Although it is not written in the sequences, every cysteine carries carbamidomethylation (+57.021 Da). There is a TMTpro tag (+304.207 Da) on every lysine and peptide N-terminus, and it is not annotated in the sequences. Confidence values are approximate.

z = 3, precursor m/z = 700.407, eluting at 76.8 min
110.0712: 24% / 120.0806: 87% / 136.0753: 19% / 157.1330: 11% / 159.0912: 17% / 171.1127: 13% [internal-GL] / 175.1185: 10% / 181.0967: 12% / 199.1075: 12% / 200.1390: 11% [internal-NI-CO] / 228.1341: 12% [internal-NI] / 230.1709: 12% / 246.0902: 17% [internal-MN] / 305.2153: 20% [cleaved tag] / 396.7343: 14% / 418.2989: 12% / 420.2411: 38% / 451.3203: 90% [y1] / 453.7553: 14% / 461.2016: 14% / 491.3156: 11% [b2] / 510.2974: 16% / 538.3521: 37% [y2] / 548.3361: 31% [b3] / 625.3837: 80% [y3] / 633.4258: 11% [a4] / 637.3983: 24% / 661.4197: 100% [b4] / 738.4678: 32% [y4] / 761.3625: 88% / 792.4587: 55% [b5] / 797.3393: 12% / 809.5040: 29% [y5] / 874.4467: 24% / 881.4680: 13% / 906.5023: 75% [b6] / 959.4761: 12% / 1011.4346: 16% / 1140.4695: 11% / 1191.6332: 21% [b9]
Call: SVGLMNIDGVAISSK, 0.99
Monoisotopic mass: 2098.1953 Da | Explained intensity: 56% | Protein: Nuclear exosome regulator NRDE2 (NRDE2, Q9H7Z3) | Species: Homo sapiens | Residues the ladder does not order: S1-V2, I7-G9

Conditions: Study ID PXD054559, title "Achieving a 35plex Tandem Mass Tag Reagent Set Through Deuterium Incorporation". The sample under study is from Homo sapiens. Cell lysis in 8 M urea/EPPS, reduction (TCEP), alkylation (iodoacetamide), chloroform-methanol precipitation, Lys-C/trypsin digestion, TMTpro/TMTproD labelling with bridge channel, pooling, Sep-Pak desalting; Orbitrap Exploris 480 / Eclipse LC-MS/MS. Sample details: material: cells. enzyme=trypsin. Ion dissociation was performed by HCD.